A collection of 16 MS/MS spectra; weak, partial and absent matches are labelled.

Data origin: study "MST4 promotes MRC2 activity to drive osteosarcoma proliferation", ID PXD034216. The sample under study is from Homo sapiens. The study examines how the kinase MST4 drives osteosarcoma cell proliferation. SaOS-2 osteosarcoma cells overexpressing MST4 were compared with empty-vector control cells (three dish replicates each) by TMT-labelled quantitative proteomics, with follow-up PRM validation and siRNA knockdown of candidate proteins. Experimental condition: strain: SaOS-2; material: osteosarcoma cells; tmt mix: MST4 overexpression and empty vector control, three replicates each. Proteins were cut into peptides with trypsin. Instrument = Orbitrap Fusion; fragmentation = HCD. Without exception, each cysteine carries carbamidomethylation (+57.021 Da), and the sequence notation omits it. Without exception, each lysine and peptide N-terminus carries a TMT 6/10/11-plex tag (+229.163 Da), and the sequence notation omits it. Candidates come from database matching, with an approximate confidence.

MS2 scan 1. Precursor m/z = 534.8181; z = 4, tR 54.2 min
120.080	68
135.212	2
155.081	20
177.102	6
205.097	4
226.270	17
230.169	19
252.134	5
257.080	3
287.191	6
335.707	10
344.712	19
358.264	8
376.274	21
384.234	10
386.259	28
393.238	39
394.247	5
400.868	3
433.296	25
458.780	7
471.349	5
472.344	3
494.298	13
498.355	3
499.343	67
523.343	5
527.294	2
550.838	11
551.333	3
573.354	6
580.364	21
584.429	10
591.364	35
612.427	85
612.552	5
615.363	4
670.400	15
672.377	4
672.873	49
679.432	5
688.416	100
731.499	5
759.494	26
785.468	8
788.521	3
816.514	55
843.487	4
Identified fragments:
ion	m/z
y1 +K	376.274
y2 +F	523.343
y3 +G	580.364
y4 +V	679.432
b4 2+	458.780
b5 2+ +A	494.298
b6 2+ +L	550.838
b7 2+ +E	615.363
b8 2+ +D	672.873
y1-H2O	358.264
immonium F	120.080
cleaved tag	230.169
Proposed sequence: EKAEALEDLVGFK, probability 99%
Intensity explained: 26% | Protein: Proliferation marker protein Ki-67 (MKI67, P46013) | Order not shown by the fragments: E1-E4

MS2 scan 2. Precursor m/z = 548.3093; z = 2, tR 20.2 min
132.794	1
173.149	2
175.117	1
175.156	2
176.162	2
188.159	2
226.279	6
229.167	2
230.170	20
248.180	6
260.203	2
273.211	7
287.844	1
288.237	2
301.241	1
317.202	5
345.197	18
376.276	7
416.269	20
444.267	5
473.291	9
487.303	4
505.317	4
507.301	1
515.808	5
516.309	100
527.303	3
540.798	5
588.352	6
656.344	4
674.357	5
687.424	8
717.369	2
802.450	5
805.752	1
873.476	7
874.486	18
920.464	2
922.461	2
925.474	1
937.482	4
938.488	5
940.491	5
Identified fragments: no ion series assigned
Proposed sequence: no confident match

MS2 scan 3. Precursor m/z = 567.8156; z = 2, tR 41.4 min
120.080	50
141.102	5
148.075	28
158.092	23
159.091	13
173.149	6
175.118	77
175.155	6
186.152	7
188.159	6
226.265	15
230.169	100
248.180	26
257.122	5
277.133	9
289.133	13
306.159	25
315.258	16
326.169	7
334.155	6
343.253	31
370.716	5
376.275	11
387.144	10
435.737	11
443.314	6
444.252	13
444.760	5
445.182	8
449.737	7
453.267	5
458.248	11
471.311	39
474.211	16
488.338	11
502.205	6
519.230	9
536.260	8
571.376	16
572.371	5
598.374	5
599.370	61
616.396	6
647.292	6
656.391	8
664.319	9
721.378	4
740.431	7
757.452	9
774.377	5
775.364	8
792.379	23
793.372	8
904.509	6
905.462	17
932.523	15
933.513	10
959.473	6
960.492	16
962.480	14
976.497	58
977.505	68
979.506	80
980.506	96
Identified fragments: no ion series assigned
Proposed sequence: no peptide assigned

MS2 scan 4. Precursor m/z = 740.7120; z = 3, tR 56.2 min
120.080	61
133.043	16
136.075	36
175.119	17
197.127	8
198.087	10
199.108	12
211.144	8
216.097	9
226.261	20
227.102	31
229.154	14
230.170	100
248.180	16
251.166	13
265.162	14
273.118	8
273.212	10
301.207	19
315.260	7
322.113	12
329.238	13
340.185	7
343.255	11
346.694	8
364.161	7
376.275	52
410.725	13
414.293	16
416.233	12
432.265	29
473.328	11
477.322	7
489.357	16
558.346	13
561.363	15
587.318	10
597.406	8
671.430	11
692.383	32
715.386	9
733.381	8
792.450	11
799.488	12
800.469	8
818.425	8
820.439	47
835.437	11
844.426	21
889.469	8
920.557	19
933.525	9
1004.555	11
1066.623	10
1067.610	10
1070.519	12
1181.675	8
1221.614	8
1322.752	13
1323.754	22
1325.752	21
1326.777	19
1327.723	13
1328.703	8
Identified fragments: no ion series assigned
Proposed sequence: unassigned

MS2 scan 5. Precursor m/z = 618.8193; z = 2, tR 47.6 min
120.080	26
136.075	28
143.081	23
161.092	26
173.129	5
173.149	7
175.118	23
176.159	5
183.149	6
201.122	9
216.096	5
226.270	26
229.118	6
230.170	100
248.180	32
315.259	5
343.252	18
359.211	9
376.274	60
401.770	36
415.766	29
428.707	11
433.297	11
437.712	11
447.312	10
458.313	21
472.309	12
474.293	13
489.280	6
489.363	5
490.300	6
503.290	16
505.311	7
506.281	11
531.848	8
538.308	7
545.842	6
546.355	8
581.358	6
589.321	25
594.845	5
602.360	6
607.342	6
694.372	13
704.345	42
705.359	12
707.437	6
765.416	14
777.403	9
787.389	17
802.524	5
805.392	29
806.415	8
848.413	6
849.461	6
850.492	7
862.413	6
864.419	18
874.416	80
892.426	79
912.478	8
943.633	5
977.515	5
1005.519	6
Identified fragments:
ion	m/z
y2 +AA	161.092
b1 +L	343.252
b2 +M	474.293
b3 +D	589.321
b4 +D	704.345
b5 +T	805.392
b6 +S	892.426
b7 +I	1005.519
y2-H2O	143.081
b5-H2O	787.389
b6-H2O	874.416
a1	315.259
a5	777.403
a7	977.515
cleaved tag	230.170
Proposed sequence: LMDDTSIAAA, probability 95%
Intensity explained: 44% | Protein: Trafficking protein particle complex subunit 11 (TRAPPC11, Q7Z392) | Order not shown by the fragments: none

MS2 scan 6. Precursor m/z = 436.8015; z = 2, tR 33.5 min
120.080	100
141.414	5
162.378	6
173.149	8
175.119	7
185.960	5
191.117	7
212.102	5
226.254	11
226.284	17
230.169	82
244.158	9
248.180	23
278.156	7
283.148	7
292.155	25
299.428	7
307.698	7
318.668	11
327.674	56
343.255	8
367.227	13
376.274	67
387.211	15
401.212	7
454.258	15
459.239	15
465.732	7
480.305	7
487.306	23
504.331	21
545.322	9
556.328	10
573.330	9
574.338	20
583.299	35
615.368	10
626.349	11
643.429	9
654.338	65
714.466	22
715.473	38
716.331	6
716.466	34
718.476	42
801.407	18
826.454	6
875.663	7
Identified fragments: no ion series assigned
Proposed sequence: not identified

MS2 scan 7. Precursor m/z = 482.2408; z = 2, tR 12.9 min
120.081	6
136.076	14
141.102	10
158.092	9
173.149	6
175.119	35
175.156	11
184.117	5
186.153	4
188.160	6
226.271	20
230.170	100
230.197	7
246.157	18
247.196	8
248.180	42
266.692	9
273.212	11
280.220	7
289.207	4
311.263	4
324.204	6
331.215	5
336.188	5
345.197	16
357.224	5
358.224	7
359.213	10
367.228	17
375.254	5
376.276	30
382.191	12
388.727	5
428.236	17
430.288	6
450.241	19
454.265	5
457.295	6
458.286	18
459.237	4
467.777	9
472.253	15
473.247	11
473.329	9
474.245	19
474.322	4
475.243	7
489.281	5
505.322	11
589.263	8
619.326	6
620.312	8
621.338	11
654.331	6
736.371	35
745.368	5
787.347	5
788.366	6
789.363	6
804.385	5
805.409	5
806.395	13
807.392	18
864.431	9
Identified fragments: no ion series assigned
Proposed sequence: unassigned

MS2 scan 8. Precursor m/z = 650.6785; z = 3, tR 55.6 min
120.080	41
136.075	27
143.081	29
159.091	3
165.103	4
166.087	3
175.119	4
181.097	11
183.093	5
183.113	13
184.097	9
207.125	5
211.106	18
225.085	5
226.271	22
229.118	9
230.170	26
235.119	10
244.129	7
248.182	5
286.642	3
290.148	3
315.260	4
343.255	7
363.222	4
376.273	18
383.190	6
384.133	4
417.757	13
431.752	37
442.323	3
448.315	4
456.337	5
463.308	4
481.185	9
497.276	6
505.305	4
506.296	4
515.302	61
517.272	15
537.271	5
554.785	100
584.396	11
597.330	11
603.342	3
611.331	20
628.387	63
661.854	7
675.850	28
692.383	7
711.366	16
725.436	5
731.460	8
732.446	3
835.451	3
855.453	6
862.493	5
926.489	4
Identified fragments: no ion series assigned
Proposed sequence: no reliable match

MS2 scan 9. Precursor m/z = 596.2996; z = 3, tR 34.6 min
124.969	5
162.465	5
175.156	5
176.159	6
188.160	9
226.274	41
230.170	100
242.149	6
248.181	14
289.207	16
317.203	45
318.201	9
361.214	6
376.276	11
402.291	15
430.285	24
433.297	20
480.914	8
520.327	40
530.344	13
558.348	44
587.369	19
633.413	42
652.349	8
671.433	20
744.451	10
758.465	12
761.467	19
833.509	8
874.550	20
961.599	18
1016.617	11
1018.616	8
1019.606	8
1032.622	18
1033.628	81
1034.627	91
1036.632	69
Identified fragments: no ion series assigned
Proposed sequence: unknown

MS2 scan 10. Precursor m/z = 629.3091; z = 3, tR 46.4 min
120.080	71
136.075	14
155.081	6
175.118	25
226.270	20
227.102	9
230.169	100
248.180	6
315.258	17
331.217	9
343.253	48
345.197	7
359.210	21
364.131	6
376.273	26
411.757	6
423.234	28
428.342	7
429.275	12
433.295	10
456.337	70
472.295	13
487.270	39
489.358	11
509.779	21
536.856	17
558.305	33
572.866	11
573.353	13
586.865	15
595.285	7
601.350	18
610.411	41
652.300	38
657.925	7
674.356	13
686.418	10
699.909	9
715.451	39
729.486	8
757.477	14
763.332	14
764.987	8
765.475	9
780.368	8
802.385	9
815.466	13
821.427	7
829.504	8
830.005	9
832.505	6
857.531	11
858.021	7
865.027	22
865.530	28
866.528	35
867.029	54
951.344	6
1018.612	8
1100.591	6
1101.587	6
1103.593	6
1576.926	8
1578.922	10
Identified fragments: no ion series assigned
Proposed sequence: unidentified

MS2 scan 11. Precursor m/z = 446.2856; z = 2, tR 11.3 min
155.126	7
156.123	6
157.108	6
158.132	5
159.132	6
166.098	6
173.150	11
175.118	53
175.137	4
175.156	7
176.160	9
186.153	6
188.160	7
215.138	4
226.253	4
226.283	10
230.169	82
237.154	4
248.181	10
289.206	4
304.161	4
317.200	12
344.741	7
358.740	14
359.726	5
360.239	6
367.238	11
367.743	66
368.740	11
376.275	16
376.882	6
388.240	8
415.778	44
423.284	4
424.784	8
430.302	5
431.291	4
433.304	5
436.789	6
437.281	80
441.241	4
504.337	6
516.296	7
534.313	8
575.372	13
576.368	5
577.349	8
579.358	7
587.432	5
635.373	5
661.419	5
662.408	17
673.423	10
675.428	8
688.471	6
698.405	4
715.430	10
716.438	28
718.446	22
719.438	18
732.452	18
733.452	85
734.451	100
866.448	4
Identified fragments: no ion series assigned
Proposed sequence: unassigned

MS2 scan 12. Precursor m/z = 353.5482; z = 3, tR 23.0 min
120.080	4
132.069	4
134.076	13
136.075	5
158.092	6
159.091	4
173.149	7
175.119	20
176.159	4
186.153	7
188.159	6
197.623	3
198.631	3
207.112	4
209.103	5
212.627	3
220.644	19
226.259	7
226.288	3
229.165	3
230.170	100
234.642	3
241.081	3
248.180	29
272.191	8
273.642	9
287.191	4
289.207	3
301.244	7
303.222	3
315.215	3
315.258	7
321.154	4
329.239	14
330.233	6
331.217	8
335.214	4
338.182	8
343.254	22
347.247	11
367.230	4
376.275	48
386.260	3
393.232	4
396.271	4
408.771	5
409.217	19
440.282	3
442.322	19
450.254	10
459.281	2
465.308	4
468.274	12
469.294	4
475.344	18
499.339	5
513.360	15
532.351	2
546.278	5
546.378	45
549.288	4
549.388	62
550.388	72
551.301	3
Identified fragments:
ion	m/z
y1 +R	175.119
y2 +Y	338.182
y3 +A	409.217
y4 +H	546.278
y4 2+	273.642
b1 +L	343.254
b2 +V	442.322
b3 +A	513.360
y1-NH3	158.092
y2-NH3	321.154
a1	315.258
immonium Y	136.075
cleaved tag	230.170
Proposed sequence: LVAHAYR, probability 90%
Intensity explained: 31% | Protein: ATP-binding cassette sub-family D member 1 (ABCD1, P33897) | Order not shown by the fragments: none

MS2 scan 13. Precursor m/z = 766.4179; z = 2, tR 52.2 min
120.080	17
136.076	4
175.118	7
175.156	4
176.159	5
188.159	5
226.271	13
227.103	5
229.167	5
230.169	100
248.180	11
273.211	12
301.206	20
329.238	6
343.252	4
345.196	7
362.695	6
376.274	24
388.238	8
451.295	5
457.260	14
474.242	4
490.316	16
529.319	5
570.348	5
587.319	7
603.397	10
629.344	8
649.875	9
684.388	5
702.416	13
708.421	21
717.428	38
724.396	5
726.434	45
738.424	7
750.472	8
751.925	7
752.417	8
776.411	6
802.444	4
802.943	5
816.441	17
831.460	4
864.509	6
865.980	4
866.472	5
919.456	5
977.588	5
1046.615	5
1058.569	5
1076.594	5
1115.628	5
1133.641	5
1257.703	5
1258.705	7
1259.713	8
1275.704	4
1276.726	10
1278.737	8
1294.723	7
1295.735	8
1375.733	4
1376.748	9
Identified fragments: no ion series assigned
Proposed sequence: no confident match

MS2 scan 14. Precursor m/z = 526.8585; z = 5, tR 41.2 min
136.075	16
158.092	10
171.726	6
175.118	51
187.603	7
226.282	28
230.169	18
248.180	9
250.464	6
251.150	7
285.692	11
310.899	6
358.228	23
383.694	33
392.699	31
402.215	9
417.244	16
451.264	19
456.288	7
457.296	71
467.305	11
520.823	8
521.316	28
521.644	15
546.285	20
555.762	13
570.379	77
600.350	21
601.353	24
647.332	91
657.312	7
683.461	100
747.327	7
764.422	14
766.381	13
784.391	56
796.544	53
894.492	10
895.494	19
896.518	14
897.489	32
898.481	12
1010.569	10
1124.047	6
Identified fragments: no ion series assigned
Proposed sequence: none found

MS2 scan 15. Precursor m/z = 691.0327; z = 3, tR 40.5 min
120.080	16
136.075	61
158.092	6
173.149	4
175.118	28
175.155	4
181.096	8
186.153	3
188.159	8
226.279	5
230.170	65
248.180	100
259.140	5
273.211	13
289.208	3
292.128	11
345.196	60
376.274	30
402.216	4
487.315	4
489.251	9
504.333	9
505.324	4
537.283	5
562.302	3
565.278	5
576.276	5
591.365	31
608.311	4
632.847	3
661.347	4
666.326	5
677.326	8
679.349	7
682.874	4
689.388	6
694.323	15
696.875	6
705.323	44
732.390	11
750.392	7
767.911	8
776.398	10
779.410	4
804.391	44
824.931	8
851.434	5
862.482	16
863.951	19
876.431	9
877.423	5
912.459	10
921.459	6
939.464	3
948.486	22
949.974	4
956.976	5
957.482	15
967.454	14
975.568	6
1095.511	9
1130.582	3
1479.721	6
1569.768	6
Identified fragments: no ion series assigned
Proposed sequence: unidentified

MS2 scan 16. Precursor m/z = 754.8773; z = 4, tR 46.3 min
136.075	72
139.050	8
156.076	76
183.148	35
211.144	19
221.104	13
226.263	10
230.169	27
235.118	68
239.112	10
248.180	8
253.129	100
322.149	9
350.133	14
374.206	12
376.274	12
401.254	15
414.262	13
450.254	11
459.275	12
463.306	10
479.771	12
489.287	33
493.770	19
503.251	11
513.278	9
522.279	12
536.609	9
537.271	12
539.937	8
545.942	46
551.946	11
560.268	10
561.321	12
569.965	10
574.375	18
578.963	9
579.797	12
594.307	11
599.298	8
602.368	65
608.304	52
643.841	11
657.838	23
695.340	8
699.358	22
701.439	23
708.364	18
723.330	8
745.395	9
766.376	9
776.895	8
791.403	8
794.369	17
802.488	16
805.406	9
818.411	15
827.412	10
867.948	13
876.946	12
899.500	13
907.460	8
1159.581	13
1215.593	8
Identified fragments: no ion series assigned
Proposed sequence: no confident match